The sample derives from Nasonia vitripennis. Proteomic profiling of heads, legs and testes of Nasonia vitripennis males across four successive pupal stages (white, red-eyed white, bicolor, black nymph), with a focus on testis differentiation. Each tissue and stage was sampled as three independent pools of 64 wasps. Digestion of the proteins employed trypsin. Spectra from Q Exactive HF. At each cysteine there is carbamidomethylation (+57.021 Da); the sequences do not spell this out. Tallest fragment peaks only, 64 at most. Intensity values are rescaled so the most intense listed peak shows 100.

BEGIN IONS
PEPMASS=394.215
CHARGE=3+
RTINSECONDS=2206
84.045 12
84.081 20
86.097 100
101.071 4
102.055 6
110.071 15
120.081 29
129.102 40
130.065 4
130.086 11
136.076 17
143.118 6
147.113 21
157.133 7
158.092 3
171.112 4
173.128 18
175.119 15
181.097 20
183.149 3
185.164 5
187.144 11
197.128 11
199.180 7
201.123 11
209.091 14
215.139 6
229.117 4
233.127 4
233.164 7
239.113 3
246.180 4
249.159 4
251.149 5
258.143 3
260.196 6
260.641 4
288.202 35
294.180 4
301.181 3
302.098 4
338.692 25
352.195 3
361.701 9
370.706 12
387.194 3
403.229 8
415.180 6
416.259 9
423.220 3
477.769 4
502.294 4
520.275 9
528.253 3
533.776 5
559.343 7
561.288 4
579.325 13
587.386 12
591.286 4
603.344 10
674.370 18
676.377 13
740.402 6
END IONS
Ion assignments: y1 = 175.119, y2 = 288.202, y3 = 403.229, y4 = 502.294, y5 = 603.344, y6 = 740.402, y6++ = 370.706, y8++ = 477.769, y1-NH3 = 158.092, y6-H2O++ = 361.701, b2-H2O = 209.091, b4-H2O = 423.220, a1 = 102.055, int. TIH = 352.195, immonium E-H2O = 84.045, immonium L/I = 86.097, immonium H = 110.071
Possible sequences:
#1 EPTIHTVDLR (prob. 99%)
Mods: none
Theoretical neutral mass: 1179.6248 Da
Intensity explained: 37%
Bonds covered: 7 of 9
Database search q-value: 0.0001
Neutral mass: 1179.623 Da
Stretches of unproven order: E1-P2, T3-I4